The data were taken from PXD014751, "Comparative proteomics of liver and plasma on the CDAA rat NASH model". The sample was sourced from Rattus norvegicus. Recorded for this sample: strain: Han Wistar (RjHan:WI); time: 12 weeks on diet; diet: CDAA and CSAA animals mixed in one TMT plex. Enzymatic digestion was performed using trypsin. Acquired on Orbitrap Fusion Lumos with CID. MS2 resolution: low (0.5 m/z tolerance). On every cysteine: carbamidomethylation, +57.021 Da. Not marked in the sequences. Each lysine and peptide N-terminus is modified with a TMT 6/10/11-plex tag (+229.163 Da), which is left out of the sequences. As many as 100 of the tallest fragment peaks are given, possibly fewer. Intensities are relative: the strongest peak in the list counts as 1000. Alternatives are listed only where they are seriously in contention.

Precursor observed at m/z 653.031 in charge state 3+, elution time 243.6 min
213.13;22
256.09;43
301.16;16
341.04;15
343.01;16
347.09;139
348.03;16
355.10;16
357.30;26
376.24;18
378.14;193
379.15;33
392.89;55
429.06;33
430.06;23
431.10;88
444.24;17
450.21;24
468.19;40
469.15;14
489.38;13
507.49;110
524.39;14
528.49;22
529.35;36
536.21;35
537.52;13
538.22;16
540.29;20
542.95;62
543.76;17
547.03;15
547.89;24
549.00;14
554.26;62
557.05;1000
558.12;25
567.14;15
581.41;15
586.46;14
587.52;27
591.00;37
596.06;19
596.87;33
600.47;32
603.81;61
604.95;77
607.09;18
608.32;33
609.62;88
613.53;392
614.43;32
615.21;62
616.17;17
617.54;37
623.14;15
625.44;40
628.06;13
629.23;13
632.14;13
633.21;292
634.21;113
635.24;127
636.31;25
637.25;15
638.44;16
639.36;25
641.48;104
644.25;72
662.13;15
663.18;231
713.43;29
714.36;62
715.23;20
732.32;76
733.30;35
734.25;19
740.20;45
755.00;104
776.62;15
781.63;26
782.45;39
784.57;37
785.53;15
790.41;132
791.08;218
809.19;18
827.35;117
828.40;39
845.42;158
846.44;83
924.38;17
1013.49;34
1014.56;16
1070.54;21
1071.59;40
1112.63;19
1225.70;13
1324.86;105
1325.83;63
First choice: GTVLLADNVIVPGTPDF, probability 0.99
Modified residues: only the fixed ones | Molecular formula: C87[13C]4H146N19[15N]O27 | Calculated monoisotopic mass: 1956.0771 Da | Intensity explained: 56% | Cleavages seen: 9 of 16 | Protein: Catechol O-methyltransferase (Comt, P22734) | Location: 206-222 | Specificity: one end was not made by the enzyme | Residues the ladder does not order: G1-L4, D7-N8, G13-T14, P15-F17
Peaks accounted for: 378.14 = y3, 379.15 = y3 13C, 507.49 = b8++, 536.21 = y5, 547.89 = b9-H2O++, 557.05 = b9++, 600.47 = b4, 613.53 = b10++, 615.21 = y6-H2O, 616.17 = y6-H2O 13C, 633.21 = y6, 634.21 = y6 13C, 663.18 = b11++, 713.43 = b5, 714.36 = y7-H2O, 715.23 = y7-H2O 13C, 732.32 = y7, 733.30 = y7 13C, 784.57 = b6, 785.53 = b6 13C, 790.41 = b14++, 845.42 = y8, 846.44 = y8 13C, 1013.49 = b8, 1014.56 = b8 13C, 1112.63 = b9, 1225.70 = b10, 1324.86 = b11, 1325.83 = b11 13C